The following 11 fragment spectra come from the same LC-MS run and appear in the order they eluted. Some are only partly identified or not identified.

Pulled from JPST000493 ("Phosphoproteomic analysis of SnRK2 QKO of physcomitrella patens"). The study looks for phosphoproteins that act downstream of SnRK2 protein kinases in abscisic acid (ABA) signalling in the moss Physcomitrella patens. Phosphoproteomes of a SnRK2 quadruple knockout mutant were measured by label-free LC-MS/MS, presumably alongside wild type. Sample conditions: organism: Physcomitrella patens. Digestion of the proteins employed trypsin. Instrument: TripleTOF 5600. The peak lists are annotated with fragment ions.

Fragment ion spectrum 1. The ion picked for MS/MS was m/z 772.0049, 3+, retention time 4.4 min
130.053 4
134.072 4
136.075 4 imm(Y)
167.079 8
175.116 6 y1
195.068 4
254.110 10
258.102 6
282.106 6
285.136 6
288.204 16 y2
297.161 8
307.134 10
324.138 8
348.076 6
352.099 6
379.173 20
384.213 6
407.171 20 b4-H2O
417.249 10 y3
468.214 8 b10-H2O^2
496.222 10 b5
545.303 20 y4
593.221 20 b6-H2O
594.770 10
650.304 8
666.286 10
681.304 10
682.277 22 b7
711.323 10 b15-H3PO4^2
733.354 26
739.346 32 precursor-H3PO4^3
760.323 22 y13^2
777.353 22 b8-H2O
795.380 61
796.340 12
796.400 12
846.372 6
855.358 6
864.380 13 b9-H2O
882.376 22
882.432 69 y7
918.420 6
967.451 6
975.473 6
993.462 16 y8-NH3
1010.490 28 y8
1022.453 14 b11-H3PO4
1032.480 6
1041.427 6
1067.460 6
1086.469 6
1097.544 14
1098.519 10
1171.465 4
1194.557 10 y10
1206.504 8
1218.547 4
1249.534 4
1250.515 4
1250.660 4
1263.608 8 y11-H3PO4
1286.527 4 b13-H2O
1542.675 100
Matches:
* ETGHADAISAS(+79.97)PSQSSYQELR | possible
* ETGHADAIS(+79.97)ASPSQSSYQELR | unlikely
Neutral mass: 2312.993 Da

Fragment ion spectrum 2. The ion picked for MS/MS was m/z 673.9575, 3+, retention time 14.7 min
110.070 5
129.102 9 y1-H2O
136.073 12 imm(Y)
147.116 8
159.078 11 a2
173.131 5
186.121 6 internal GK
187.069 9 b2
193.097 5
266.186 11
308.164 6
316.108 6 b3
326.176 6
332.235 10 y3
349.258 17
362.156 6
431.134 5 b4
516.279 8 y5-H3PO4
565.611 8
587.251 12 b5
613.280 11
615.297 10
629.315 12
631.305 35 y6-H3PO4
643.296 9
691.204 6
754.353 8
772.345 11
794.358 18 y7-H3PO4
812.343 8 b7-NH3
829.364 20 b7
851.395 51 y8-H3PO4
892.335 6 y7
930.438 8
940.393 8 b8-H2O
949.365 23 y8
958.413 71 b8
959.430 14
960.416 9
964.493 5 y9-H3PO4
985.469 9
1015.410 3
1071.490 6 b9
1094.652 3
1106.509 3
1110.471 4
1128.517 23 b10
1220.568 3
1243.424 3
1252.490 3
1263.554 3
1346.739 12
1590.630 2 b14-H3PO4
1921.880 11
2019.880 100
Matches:
* DAEDRLEELGYDS(+79.97)DGKK | confident
Modified residues: phosphorylation on S13 | Formula: C80H127N22O37P | Precursor error: +1.8 ppm | Cleavages seen: 9 of 16 | Neutral mass: 2018.851 Da

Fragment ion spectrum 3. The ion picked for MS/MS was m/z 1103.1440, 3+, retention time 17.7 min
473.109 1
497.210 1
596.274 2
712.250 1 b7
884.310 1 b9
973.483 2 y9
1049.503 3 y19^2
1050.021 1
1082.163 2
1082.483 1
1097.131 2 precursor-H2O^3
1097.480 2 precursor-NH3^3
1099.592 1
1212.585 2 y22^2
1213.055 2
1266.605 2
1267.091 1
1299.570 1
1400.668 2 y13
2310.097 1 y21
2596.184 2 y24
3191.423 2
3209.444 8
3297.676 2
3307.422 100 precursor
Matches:
* S(+79.97)SSEAAVGDNPDHGM(+15.99)ISRPSQDEEAEAIVGR | unlikely
* SSS(+79.97)EAAVGDNPDHGM(+15.99)ISRPSQDEEAEAIVGR | unlikely
* SS(+79.97)SEAAVGDNPDHGM(+15.99)ISRPSQDEEAEAIVGR | unlikely
Neutral mass: 3306.410 Da

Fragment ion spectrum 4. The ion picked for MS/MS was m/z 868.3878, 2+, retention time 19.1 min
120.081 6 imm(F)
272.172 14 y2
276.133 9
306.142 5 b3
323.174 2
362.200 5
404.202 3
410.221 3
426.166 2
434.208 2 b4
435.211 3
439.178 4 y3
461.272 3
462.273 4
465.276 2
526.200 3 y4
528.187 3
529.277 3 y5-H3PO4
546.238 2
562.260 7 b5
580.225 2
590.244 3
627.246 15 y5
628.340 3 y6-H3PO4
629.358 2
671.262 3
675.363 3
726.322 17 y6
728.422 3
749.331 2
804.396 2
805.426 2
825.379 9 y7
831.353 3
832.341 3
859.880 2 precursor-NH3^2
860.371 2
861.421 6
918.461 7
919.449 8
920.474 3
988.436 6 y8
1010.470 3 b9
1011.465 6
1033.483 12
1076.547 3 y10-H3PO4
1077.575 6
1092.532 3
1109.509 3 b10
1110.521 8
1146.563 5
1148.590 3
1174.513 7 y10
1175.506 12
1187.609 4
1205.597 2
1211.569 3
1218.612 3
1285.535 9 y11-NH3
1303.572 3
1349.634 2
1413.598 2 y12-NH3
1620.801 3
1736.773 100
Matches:
* SAFQQGEYVVTSS(+79.97)PR | probable
* SAFQQGEYVVTS(+79.97)SPR | unlikely
Modified residues: phosphorylation on S13 | Formula: C72H111N20O28P | Precursor error: -0.2 ppm | Cleavages seen: 10 of 14 | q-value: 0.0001 | Neutral mass: 1734.761 Da

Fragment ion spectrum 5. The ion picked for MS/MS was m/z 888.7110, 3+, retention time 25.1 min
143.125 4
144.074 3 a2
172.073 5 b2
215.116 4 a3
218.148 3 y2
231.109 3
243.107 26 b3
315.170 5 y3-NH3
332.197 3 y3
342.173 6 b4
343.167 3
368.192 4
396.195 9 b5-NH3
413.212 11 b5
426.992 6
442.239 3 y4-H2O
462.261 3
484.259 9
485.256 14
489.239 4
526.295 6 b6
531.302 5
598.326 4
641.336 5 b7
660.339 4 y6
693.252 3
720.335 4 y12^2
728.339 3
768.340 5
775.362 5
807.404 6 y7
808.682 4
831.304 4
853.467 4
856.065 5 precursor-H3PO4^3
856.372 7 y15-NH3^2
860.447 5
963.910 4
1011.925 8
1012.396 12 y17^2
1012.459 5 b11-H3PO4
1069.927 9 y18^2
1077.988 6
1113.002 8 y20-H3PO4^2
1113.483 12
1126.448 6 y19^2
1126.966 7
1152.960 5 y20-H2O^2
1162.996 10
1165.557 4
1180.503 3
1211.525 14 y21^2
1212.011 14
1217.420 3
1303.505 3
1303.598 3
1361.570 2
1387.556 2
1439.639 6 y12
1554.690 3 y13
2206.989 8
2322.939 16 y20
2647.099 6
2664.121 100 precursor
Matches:
* NGAVAIDS(+79.97)QSSDHHGWDFEAQNAK | possible
* NGAVAIDSQS(+79.97)SDHHGWDFEAQNAK | unlikely
* NGAVAIDSQSS(+79.97)DHHGWDFEAQNAK | unlikely
Neutral mass: 2663.111 Da

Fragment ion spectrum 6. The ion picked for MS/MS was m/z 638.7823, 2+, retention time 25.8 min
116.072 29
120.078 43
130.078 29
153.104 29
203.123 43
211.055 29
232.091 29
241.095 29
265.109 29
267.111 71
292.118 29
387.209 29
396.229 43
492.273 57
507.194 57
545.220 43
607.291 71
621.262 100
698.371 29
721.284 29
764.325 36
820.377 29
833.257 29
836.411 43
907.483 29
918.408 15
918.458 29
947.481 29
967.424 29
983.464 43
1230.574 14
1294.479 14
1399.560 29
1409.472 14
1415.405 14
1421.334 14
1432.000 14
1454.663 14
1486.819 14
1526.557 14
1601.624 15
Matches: unknown
Neutral mass: 1275.550 Da

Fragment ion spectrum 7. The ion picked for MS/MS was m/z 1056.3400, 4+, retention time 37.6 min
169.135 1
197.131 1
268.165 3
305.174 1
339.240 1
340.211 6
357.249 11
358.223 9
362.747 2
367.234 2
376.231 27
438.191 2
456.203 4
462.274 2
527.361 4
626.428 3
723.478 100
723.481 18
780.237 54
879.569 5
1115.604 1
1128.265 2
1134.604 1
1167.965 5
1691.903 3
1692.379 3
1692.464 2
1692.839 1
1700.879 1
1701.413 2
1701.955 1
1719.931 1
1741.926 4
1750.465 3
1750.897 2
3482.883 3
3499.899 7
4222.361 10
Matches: no reliable match
Neutral mass: 4221.331 Da

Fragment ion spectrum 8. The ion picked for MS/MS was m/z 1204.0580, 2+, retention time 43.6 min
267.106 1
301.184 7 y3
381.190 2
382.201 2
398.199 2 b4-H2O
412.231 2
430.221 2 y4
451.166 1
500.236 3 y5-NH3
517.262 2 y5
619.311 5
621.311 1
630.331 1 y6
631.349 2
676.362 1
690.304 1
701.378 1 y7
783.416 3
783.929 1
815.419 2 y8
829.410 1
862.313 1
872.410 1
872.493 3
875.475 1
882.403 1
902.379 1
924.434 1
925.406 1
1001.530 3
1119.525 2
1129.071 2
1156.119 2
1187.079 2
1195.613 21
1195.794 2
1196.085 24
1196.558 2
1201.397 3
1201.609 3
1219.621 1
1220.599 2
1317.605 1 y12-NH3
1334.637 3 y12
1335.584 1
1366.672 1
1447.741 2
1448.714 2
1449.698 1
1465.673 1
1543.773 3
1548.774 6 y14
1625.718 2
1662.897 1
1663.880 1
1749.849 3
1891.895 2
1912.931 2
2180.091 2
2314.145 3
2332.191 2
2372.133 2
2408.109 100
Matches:
* QSSIY(+79.97)SLTLDEFQNALSEPGK | possible
* QSSIYS(+79.97)LTLDEFQNALSEPGK | unlikely
* QSSIYSLT(+79.97)LDEFQNALSEPGK | unlikely
* QSS(+79.97)IYSLTLDEFQNALSEPGK | unlikely
Neutral mass: 2406.101 Da

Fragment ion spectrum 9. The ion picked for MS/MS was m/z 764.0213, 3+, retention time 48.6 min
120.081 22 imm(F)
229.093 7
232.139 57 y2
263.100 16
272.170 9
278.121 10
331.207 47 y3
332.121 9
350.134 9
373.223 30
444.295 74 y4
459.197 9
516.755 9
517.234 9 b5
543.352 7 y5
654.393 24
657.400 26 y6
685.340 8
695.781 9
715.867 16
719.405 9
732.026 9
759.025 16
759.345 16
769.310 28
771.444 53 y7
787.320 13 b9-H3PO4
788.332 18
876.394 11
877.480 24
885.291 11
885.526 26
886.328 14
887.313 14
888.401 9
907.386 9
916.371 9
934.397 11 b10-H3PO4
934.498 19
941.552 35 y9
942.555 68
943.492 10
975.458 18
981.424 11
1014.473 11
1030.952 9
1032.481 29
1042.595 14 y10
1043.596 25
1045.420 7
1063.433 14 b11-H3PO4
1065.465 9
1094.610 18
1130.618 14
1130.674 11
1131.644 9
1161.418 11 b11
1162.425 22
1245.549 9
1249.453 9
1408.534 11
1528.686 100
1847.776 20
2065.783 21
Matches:
* RGESSS(+79.97)SGGFESTGLNNVIVGR | possible
* RGESSSS(+79.97)GGFESTGLNNVIVGR | possible
Neutral mass: 2289.042 Da

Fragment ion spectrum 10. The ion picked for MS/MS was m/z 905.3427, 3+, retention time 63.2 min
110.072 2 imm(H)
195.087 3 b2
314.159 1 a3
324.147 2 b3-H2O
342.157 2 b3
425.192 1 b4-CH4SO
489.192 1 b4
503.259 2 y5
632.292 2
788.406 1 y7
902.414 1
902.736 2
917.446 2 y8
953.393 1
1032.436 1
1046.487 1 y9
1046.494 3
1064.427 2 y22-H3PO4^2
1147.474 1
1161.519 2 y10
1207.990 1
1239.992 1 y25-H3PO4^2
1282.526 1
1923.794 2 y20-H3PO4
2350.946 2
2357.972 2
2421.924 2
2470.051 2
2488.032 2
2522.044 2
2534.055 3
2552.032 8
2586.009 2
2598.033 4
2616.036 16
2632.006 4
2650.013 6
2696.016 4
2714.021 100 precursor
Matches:
* HGFM(+15.99)GM(+15.99)GGGS(+79.97)SSSSSSDEEREGAAER | unlikely
* HGFM(+15.99)GM(+15.99)GGGSS(+79.97)SSSSSDEEREGAAER | unlikely
* HGFM(+15.99)GM(+15.99)GGGSSS(+79.97)SSSSDEEREGAAER | unlikely
* HGFM(+15.99)GM(+15.99)GGGSSSS(+79.97)SSSDEEREGAAER | unlikely
Neutral mass: 2713.006 Da

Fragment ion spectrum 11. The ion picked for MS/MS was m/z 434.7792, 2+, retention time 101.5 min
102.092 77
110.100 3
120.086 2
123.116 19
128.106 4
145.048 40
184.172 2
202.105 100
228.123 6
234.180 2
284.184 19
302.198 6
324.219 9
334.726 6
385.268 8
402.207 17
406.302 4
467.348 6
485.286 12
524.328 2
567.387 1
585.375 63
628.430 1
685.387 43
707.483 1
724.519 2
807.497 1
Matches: none found
Neutral mass: 867.544 Da